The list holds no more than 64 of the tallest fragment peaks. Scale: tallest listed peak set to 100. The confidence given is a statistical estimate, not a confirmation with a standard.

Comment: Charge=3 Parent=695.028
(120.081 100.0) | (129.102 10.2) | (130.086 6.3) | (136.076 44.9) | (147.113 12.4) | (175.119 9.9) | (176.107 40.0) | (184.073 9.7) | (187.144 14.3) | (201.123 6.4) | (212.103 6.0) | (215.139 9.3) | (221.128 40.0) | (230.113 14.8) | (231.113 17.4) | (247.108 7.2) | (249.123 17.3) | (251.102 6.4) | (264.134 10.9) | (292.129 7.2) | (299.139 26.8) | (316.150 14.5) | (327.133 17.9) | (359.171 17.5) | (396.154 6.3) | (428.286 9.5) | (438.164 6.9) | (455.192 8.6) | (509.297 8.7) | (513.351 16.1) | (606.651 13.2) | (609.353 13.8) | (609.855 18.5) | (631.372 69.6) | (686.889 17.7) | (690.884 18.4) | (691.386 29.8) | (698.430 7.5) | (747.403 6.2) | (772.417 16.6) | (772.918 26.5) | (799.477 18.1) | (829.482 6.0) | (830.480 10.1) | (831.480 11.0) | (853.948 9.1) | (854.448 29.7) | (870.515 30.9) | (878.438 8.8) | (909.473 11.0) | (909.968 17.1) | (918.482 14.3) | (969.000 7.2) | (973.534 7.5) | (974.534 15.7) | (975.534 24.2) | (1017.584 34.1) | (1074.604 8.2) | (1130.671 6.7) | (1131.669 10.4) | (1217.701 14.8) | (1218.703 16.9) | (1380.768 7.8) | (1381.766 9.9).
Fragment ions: [(147.113, "y1 +K"), (428.286, "y4 +PAL"), (698.430, "y6 +NR"), (799.477, "y7 +T"), (870.515, "y8 +A"), (1017.584, "y9 +F"), (509.297, "y9^2"), (1130.671, "y10 +L"), (1217.701, "y11 +S"), (609.353, "y11^2"), (1380.768, "y12 +Y"), (690.884, "y12^2"), (772.417, "y13^2 +Y"), (853.948, "y14^2 +Y"), (249.123, "b2 +FT"), (129.102, "y1-18"), (130.086, "y1-17"), (231.113, "b2-18"), (359.171, "b3-18"), (221.128, "a2"), (201.123, "int. SL"), (212.103, "int. TQ-18"), (230.113, "int. TQ"), (251.102, "int. YS"), (264.134, "int. QY-28"), (292.129, "int. QY"), (299.139, "int. YY-28"), (327.133, "int. YY"), (455.192, "int. QYY"), (120.081, "immonium F"), (136.076, "immonium Y"), (609.855, "y11^2 13C"), (691.386, "y12^2 13C"), (772.918, "y13^2 13C"), (1218.703, "y11 13C"), (1381.766, "y12 13C")]
Suggested sequence: FTQYYYSLFATNRPALK (confidence 0.99)
Calculated mass: 2082.0575 Da | Intensity explained: 61% | Organism: Phaffia rhodozyma | Measured neutral mass: 2082.062 Da | Termini: one end was not made by the enzyme | Order not fixed by the main ion series: F1-T2, N12-R13, P14-L16

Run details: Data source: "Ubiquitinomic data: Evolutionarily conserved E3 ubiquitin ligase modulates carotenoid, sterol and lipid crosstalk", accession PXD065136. The sample is from Phaffia rhodozyma. Conditions of this sample: strain: CBS 6938; material: cells; time: 12 h culture; extract: K-ε-GG ubiquitin remnant peptide enrichment. The sample was digested using trypsin. Instrument: Q Exactive HF-X, HCD.